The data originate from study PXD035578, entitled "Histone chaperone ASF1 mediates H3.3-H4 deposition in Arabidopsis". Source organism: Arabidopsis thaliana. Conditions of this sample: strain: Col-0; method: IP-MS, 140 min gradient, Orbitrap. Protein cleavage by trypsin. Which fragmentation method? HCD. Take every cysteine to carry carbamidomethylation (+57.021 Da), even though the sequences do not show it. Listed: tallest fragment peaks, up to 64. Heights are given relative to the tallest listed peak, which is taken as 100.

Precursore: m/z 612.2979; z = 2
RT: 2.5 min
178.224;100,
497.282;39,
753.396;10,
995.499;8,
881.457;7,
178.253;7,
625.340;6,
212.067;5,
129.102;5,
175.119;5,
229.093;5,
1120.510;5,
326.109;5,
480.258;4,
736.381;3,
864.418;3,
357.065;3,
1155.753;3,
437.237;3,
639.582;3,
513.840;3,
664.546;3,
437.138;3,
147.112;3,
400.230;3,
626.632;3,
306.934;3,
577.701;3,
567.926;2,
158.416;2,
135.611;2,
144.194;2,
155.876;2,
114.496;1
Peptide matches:
* NNNQQQPPQR, almost certain, 99%
Modifications: none | Molecular formula: C48H78N20O18 | Intensity explained: 37% | Cleavages seen: 7 of 9 | Specificity: one end was not made by the enzyme
Fragment matches: 175.119 -> y1, 212.067 -> b2-NH3, 229.093 -> b2, 326.109 -> b3-NH3, 400.230 -> y3, 480.258 -> y4-NH3, 497.282 -> y4, 625.340 -> y5, 753.396 -> y6, 881.457 -> y7, 995.499 -> y8